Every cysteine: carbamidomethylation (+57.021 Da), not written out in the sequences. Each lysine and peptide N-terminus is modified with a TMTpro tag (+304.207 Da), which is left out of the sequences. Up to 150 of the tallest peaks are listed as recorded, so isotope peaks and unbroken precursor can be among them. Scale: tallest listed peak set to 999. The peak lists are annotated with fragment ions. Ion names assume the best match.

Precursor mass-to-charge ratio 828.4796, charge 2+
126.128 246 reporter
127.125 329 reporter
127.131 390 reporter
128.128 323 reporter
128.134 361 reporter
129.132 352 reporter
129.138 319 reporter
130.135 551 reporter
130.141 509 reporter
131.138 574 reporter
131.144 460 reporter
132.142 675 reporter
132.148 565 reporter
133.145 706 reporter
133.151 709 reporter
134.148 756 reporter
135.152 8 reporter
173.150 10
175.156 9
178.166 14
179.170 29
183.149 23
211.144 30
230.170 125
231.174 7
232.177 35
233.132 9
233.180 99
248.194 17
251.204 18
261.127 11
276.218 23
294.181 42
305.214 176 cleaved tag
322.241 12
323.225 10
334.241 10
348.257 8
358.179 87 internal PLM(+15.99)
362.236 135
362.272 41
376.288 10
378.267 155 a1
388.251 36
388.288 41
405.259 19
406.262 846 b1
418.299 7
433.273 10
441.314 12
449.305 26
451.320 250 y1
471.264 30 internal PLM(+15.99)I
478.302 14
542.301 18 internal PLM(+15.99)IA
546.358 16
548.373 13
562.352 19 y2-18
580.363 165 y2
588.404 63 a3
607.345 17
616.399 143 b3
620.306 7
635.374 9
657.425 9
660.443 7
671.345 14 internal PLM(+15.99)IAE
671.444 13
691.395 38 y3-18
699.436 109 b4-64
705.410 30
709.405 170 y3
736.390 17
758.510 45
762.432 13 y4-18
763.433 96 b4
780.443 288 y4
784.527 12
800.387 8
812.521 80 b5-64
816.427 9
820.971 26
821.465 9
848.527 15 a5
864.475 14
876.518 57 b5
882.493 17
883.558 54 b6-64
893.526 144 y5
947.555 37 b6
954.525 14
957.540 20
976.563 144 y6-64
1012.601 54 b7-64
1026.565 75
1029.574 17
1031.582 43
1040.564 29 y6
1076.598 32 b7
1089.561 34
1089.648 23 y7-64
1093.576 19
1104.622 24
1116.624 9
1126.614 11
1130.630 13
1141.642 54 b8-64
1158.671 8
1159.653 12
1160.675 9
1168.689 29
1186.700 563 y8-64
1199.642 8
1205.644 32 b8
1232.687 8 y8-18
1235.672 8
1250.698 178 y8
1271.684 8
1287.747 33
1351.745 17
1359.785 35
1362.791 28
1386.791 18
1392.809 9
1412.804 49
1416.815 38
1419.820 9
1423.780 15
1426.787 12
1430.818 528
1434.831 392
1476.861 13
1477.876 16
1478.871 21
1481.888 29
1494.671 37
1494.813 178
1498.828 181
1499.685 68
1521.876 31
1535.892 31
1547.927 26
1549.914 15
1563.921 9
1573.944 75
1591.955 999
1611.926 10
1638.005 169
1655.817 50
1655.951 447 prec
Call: TPLM(+15.99)IAEEK (0.99)
PTMs: oxidation on M4
Elemental formula: C61[13C]14H128N12[15N]4O22S
Cleavages seen: 7 of 8
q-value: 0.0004
From protein: Xin actin-binding repeat-containing protein 2 (XIRP2, A0A9F2R0K0)
Protein positions: 2226-2234
Organism: Python bivittatus

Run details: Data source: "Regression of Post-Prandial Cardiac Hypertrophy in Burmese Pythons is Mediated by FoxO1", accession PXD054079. The biological material was derived from Python bivittatus. Experimental condition: material: heart ventricle tissue; mixed: pooled feeding timepoints (TMT multiplex). The protease used was trypsin. Source instrument: Q Exactive HF-X. Processing: isotope clusters collapsed and converted to charge 1; other peaks left as measured.